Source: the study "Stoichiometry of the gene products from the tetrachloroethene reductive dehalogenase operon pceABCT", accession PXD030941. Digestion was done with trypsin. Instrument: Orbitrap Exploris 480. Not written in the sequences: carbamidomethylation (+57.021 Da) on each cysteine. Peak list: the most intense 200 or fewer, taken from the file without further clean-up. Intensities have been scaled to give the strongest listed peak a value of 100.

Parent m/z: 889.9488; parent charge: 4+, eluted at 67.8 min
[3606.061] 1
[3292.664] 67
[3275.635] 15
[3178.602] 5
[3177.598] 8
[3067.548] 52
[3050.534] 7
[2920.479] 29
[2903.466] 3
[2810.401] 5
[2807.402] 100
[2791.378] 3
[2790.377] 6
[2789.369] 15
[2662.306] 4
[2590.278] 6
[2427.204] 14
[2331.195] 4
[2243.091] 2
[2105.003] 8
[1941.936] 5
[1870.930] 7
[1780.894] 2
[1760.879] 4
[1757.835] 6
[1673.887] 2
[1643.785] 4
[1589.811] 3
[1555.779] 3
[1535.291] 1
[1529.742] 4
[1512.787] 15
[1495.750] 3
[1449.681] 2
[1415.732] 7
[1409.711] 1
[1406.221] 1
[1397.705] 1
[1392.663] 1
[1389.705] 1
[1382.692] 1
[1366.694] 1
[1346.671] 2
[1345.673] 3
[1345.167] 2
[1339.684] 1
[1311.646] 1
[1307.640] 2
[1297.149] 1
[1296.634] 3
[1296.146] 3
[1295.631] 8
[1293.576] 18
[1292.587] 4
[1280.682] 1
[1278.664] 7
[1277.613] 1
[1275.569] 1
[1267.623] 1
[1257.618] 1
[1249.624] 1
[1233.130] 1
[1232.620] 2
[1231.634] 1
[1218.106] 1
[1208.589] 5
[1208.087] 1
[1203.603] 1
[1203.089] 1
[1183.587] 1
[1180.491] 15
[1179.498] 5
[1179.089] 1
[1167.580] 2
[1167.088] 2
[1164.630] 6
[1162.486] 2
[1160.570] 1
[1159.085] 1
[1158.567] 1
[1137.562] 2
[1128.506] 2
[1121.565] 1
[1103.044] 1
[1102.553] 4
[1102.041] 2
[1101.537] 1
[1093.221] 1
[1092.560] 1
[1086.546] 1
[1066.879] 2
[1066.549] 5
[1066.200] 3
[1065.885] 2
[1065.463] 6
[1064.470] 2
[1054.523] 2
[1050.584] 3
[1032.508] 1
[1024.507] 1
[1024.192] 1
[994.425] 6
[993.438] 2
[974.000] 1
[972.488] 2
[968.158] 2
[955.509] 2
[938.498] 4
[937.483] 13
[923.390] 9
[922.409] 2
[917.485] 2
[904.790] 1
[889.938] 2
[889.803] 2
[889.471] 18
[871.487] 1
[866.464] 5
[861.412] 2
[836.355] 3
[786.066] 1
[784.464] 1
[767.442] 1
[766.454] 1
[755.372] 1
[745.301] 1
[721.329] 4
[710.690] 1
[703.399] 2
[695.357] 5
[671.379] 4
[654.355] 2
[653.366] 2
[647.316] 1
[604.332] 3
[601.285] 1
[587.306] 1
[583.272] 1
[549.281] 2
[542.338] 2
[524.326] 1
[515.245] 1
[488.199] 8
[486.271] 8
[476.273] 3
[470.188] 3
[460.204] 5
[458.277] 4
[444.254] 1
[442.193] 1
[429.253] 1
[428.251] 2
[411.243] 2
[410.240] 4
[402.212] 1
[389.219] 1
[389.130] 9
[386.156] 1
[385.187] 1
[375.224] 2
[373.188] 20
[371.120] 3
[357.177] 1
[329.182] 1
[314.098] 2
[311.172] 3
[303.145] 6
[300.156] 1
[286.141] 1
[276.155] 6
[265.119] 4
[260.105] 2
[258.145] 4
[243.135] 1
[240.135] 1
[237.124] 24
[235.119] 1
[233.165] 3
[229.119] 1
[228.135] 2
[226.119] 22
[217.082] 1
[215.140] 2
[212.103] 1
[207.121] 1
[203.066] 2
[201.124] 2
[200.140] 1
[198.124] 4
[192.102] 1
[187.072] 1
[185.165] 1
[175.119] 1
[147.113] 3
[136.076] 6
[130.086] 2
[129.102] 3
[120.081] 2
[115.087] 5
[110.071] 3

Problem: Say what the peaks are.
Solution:
ion	m/z
imm. H	110.071
imm. F	120.081
y1-H2O	129.102
y1-NH3	130.086
imm. Y	136.076
y1	147.113
internal PQ-CO	198.124
internal NL-CO	200.140
internal TV	201.124
internal TD	217.082
internal PQ	226.119
internal NL	228.135
internal LD	229.119
internal PH	235.119
a2	237.124
y2-H2O	258.145
b2	265.119
y2	276.155
internal VQT-H2O	311.172
internal VQT	329.182
y3	375.224
internal QFI	389.219
internal VQTV	428.251
internal VQTV 13C	429.253
y4	476.273
internal PQFI	486.271
y5-NH3	587.306
y5	604.332
y6	703.399
y7	866.464
y17++	974.000
y9	1050.584
y27+++	1065.885
b29+++	1137.562
y10	1164.630
y11	1278.664
b11	1382.692
y12-H2O	1397.705
y12	1415.732
b12	1495.750
y13	1512.787
y27-NH3++	1589.811
y20	2331.195
y24-H2O	2789.369
y24-H2O 13C	2790.377
y24-H2O 13C2	2791.378
y24	2807.402
y25-NH3	2903.466
y25	2920.479
y26-NH3	3050.534
y26	3067.548
y27-H2O	3177.598
y27-H2O 13C	3178.602
y28-NH3	3275.635
y28	3292.664

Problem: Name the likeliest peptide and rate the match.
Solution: TYPQFIPYTDRLDYLASPHNNLAYVQTVEK - 99%
Apparently also in the isolation window: MQIVFQDPYASLNPR/2 at m/z 889.95, with y1 175.119, b2 260.105, b3 373.188, y8 917.485, y9 1032.508, y10 1160.570, y11 1307.640